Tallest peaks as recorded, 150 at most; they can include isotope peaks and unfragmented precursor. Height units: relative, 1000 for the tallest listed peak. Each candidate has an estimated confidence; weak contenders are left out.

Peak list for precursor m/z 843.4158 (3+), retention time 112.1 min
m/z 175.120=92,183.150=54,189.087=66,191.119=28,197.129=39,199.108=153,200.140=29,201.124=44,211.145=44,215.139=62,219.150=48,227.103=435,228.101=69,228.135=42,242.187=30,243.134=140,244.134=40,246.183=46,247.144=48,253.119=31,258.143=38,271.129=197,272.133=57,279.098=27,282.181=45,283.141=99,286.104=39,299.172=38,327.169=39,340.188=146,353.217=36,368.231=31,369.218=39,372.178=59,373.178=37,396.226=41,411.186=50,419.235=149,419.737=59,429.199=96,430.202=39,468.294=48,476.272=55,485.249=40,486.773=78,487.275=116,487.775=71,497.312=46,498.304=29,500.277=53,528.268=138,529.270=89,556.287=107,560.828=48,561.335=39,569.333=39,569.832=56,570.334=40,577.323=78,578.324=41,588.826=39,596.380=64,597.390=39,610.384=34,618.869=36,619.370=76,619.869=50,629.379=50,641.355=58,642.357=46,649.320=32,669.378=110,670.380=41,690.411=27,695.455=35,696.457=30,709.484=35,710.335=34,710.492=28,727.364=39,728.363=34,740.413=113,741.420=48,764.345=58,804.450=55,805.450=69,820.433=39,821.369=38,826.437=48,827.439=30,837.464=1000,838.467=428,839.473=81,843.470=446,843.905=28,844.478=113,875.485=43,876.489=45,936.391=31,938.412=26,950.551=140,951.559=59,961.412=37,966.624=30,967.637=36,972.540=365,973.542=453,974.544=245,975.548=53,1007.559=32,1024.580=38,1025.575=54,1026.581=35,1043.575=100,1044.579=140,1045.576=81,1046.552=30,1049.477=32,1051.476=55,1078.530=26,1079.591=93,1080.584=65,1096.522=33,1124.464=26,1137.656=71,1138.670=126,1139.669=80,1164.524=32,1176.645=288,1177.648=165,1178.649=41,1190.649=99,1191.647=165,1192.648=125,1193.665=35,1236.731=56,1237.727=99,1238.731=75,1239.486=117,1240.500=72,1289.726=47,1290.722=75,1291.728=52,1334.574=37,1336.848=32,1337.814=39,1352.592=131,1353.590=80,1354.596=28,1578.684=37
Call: TSDN[Deamidated]GIDKEYDLPELPALAFYR [highly likely]
Modified residues: deamidation on N4
Elemental formula: C114H170N26O39
Monoisotopic mass: 2527.2119 Da
Precursor mass error: +5.4 ppm
Bond coverage: 12 of 21
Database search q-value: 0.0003
Measured neutral mass: 2527.226 Da
Order not shown by the fragments: T1-S2, D3-E9, Y10-D11, F20-Y21
Fragment matches:
  175.120 y1
  189.087 b2
  282.181 LPA internal
  286.104 b3-H2O
  340.188 LPE internal
  353.217 PALA internal
  419.235 y7 2+
  419.737 y7 2+ M+1
  485.249 y3
  556.287 y4
  588.826 y10 2+
  669.378 y5
  670.380 y5 M+1
  740.413 y6
  741.420 y6 M+1
  820.433 y7-NH3
  837.464 y7
  838.467 y7 M+1
  839.473 y7 M+2
  950.551 y8
  951.559 y8 M+1
  961.412 b9
  1046.552 y18-H2O 2+
  1079.591 y9
  1176.645 y10
  1177.648 y10 M+1
  1178.649 y10 M+2
  1289.726 y11
  1334.574 b12-H2O
  1352.592 b12
  1353.590 b12 M+1
  1354.596 b12 M+2
  1578.684 b14

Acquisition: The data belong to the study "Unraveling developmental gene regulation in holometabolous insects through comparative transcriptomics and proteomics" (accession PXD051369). Sample source (organism): Bombyx mori. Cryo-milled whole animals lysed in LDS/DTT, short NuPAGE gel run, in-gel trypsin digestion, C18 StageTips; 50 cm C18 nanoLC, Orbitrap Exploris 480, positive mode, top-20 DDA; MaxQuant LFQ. Sample details: material: whole animal; time: pupa, day 3 post-pupation; stage: pupa. enzyme=trypsin. Acquisition details: instrument Orbitrap Exploris 480, fragmentation HCD.